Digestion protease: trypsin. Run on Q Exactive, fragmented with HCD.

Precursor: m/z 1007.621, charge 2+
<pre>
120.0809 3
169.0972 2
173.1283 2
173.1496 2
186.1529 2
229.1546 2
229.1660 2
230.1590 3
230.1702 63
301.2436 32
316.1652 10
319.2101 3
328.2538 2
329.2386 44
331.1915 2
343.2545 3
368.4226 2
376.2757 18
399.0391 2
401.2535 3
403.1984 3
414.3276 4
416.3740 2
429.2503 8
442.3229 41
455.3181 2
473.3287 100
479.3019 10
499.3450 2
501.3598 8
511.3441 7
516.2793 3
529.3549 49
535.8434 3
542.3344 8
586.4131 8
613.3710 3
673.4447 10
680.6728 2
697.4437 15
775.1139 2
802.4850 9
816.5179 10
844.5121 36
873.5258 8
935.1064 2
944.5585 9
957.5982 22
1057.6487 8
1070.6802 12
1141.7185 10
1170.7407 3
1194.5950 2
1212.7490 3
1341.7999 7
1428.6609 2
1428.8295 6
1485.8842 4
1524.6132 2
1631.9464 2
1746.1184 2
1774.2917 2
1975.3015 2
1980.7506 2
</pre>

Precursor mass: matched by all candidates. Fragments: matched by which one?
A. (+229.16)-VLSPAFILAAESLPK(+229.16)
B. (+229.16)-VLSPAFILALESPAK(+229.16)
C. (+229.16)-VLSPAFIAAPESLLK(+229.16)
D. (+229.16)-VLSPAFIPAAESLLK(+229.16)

Option A.

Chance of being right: 99%
Labelled peaks: imm(F) 120.0809; internal PA 169.0972; whole tag 230.1702; a1 301.2436; internal PAF 316.1652; b1 329.2386; y1 376.2757; internal SPAF 403.1984; a2 414.3276; internal PAFI 429.2503; b2 442.3229; y2-H2O 455.3181; y2 473.3287; a3 501.3598; b3-H2O 511.3441; b3 529.3549; internal PAFIL 542.3344; y3 586.4131; internal PAFILA 613.3710; y4 673.4447; b5 697.4437; y5 802.4850; a6 816.5179; b6 844.5121; y6 873.5258; y7 944.5585; b7 957.5982; y8 1057.6487; b8 1070.6802; b9 1141.7185; b10 1212.7490; b11 1341.7999; b12 1428.8295; y12 1485.8842